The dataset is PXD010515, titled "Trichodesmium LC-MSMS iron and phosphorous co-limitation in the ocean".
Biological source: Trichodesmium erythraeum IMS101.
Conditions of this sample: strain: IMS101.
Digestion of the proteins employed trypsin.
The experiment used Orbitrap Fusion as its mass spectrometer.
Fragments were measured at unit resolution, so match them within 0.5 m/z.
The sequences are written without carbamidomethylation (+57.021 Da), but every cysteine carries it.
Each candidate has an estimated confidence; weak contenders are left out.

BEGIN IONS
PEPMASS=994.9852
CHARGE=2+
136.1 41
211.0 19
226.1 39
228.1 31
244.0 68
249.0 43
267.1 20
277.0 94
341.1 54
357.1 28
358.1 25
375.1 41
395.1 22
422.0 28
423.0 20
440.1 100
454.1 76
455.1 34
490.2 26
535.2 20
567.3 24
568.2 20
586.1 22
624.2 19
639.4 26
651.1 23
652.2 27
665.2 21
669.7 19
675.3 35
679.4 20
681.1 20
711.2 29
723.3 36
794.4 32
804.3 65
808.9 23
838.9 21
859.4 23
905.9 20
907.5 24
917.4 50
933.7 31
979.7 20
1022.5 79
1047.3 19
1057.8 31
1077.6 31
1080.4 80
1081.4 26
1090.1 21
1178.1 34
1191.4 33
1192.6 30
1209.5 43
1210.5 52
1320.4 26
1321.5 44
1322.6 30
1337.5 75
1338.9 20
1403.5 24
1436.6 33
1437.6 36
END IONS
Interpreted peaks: b3 (440.1); b2 (277.0); y9 (1080.4); y11 (1337.5); y7 (804.3); y8 (917.4); y10 (1209.5); a2 (249.0); Y immonium (136.1); y3 (375.1); y12 13C (1437.6); y6 (675.3); y12 (1436.6); b3-H2O (422.0); y3-H2O (357.1); b5 (652.2); y9 13C (1081.4); y4 (490.2); y11-NH3 (1320.4); b4-H2O (535.2); y11^2 (669.7); a5 (624.2)
Proposed peptide: EFYLVQEYIEGQDISR, 0.99
Calculated mass: 1987.9527 Da
Mass error: +1.6 ppm
Matched intensity: 43%
Order not fixed by the main ion series: E1-F2, G11-Q12, I14-R16